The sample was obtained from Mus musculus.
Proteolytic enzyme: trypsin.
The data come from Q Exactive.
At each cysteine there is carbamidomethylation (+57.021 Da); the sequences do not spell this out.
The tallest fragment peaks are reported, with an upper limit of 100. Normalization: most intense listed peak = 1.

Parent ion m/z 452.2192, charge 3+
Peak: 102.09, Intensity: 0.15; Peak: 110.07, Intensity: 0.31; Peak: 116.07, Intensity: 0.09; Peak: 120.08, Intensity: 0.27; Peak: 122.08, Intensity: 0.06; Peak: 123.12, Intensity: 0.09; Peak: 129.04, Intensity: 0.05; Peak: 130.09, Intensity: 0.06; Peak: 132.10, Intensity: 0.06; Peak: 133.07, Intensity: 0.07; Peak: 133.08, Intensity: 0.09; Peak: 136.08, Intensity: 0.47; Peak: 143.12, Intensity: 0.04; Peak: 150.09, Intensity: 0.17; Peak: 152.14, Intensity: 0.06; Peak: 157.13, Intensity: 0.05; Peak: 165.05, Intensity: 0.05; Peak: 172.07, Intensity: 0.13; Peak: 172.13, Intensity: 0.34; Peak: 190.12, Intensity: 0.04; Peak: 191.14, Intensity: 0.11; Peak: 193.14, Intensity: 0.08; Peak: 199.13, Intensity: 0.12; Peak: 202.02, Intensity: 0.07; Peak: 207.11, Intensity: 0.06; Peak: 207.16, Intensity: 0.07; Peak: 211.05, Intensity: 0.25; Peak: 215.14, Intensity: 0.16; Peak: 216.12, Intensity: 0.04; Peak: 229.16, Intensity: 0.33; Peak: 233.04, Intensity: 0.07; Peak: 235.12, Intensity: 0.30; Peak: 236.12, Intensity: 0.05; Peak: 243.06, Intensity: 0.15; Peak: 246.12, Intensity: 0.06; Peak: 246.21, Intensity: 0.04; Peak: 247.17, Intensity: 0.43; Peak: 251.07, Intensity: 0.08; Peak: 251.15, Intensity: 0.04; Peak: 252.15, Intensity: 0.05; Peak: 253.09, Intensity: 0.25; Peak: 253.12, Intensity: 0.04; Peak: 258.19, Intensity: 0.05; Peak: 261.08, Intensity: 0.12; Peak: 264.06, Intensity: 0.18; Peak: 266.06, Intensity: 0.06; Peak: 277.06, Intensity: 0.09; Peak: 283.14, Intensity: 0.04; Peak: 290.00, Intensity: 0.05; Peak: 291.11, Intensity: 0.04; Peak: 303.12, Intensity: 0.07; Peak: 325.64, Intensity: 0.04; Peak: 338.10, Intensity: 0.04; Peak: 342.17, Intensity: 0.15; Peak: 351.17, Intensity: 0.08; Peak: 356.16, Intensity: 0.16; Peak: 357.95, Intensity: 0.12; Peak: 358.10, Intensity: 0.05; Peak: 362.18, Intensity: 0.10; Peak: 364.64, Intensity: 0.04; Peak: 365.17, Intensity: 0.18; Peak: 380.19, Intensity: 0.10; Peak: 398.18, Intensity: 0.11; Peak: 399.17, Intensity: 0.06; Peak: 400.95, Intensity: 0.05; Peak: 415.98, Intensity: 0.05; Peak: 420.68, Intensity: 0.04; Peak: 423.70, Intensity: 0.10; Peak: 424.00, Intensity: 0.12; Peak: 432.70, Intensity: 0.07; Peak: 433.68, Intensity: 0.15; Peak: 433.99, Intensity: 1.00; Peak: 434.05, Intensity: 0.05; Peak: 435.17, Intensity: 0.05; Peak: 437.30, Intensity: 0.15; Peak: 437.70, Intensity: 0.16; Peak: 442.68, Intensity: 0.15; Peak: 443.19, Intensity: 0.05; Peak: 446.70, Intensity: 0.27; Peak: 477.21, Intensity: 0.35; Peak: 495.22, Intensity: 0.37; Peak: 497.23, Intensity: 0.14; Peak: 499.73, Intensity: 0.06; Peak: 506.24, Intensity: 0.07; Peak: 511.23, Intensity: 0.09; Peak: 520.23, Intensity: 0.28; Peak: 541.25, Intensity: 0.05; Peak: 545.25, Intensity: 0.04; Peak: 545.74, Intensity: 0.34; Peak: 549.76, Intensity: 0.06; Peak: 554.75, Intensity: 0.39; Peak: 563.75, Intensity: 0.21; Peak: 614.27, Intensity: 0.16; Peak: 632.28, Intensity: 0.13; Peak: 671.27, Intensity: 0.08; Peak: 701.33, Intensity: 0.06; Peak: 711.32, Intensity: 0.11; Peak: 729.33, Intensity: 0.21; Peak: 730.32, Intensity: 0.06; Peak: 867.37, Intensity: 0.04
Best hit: ELHDPHYFSPI - 99%
Elemental formula: C64H87N15O18
Calculated monoisotopic mass: 1353.6354 Da
Intensity explained: 37%
Backbone bonds with an ion: 7 of 10
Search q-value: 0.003
Source protein: Clusterin (Clu, Q06890)
Specificity: one end was not made by the enzyme
Order taken from the database: E1-H3, P5-H6
Peak identities: 110.07 is imm. H; 120.08 is imm. F; 132.10 is y1; 136.08 is imm. Y; 215.14 is a2; 229.16 is y2; 356.16 is b6-H2O^2+; 362.18 is b3-H2O; 365.17 is b6^2+; 380.19 is b3; 437.70 is b7-H2O^2+; 446.70 is b7^2+; 477.21 is b4-H2O; 495.22 is b4; 511.23 is b8-H2O^2+; 520.23 is b8^2+; 545.25 is int PHYF; 554.75 is b9-H2O^2+; 563.75 is b9^2+; 632.28 is int PHYFS; 701.33 is a6; 711.32 is b6-H2O; 729.33 is b6